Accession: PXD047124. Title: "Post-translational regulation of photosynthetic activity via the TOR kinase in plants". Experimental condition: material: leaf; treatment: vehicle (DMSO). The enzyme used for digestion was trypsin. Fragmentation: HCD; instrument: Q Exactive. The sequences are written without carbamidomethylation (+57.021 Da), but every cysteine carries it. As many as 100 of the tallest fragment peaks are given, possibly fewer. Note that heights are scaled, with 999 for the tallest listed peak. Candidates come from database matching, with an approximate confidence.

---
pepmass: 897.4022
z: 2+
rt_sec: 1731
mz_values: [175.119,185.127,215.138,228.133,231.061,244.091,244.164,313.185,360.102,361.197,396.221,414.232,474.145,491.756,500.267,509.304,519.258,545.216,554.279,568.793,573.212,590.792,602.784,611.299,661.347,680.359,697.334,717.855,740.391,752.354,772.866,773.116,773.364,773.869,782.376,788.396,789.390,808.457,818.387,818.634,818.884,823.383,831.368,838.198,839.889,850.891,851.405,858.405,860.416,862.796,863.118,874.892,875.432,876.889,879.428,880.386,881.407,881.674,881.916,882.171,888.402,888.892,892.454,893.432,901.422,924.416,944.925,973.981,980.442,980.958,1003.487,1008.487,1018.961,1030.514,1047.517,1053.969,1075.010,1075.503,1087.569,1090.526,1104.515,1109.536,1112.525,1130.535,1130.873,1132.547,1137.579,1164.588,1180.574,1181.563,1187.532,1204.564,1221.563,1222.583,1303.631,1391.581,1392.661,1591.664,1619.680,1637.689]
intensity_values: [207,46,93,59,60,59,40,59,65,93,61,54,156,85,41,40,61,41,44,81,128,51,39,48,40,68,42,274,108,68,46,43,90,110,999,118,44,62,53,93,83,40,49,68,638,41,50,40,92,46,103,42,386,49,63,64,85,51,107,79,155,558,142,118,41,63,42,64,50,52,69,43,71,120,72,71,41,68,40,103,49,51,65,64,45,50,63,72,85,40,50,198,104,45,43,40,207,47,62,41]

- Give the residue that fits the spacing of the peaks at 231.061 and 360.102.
  Observed 129.041, residue mass 129.043, matched to glutamate (E).

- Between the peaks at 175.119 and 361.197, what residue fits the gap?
  The gap is 186.078, which matches tryptophan (W), residue mass 186.079.

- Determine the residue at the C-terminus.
  Arginine (R)

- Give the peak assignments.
  175.12 [y1 +R]; 361.20 [y2 +W]; 892.45 [y6]; 554.28 [y8 2+ +SQ]; 611.30 [y9 2+ +N]; 717.86 [y11 2+ +NV]; 782.38 [y12 2+ +E]; 839.89 [y13 2+ +D]; 231.06 [b2 +DD]; 360.10 [b3 +E]; 474.15 [b4 +N]; 573.21 [b5 +V]; 1619.68 [b13]; 500.27 [y3-NH3]; 875.43 [y6-NH3]; 1003.49 [y7-NH3]; 1090.53 [y8-NH3]; 1204.56 [y9-NH3]; 602.78 [y9-NH3 2+]; 1303.63 [y10-NH3]; 773.36 [y12-H2O 2+]; 773.87 [y12-NH3 2+]; 831.37 [y13-NH3 2+]; 545.22 [a5]; 888.40 [parent-H2O 2+]; 888.89 [parent-NH3 2+]; 244.09 [int EN]

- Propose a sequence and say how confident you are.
  DDENVNSQPFMRWR, probability 99%

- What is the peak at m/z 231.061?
  You are looking at b2 at m/z 231.061, which corresponds to the first 2 residues (DD), charge 1+.